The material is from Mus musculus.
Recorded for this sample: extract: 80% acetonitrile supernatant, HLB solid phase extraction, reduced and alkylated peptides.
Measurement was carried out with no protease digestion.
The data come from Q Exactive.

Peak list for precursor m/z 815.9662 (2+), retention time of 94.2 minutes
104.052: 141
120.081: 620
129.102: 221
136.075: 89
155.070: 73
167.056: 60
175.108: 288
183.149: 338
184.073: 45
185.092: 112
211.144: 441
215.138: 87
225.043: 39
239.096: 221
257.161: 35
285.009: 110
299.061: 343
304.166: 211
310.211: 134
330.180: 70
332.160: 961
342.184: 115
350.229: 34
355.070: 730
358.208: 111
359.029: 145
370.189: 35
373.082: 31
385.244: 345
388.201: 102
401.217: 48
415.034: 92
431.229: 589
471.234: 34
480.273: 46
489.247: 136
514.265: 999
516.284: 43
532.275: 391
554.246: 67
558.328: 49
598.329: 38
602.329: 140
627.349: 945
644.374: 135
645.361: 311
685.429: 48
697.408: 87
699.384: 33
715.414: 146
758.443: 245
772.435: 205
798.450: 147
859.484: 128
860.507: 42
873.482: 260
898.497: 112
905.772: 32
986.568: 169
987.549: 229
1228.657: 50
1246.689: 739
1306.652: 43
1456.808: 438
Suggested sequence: [+42.0106]-AAFVTLLTGAKMPIVG
How sure: 99%
Other candidates: none in contention
PTMs: acetylation on the N-terminus | Monoisotopic mass: 1629.9164 Da | Precursor error: +0.9 ppm | Explained intensity: 75% | Cleavages seen: 12 of 15 | Protein match: aldose reductase (Akr1b10, Q8BIV6)
Fragment ions:
175.108 → y2
385.244 → y4
516.284 → y5
644.374 → y6
715.414 → y7
772.435 → y8
873.482 → y9
986.568 → y10
185.092 → b2
332.160 → b3
431.229 → b4
532.275 → b5
645.361 → b6
758.443 → b7
859.484 → b8
987.549 → b10
558.328 → b11++
1246.689 → b12
1456.808 → b14
514.265 → b5-H2O
627.349 → b6-H2O
898.497 → b9-H2O
304.166 → a3
183.149 → internal-PI-CO
211.144 → internal-PI
215.138 → internal-TL
257.161 → internal-GAK
310.211 → internal-PIV
342.184 → internal-MPI
358.208 → internal-TGAK
388.201 → internal-GAKM
104.052 → M immonium
120.081 → F immonium